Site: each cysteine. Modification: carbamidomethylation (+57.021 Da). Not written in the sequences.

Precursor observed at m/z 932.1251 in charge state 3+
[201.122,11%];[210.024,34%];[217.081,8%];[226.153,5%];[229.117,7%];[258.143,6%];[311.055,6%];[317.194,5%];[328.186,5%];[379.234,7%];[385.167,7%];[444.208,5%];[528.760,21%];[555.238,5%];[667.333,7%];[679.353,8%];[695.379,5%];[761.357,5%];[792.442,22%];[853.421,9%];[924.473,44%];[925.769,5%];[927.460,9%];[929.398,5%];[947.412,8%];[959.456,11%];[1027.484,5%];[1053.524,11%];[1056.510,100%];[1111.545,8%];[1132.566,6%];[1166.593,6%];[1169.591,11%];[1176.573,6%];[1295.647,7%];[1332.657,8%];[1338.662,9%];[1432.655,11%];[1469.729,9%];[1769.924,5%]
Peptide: SGLGEETCLPPAIHYIPPTPTMDAAR
Estimated probability: 90%
Modified residues: only the fixed ones
Monoisotopic mass: 2793.3466 Da
Error: +2.5 ppm
Share of listed intensity explained: 56%
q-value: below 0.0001
Explained peaks:
mz,ion
258.143,b3
317.194,y3
379.234,internal-LPPA
444.208,b5
528.760,y10^2
555.238,b6-H2O
679.353,internal-PPAIHY
761.357,y7
924.473,y17^2
929.398,b9-H2O
947.412,b9
959.456,y9
1056.510,y10
1111.545,y20^2
1169.591,y11
1332.657,y12
1469.729,y13

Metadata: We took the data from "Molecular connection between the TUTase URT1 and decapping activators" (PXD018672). Sample: Arabidopsis thaliana. Enzymatic digestion was performed using trypsin.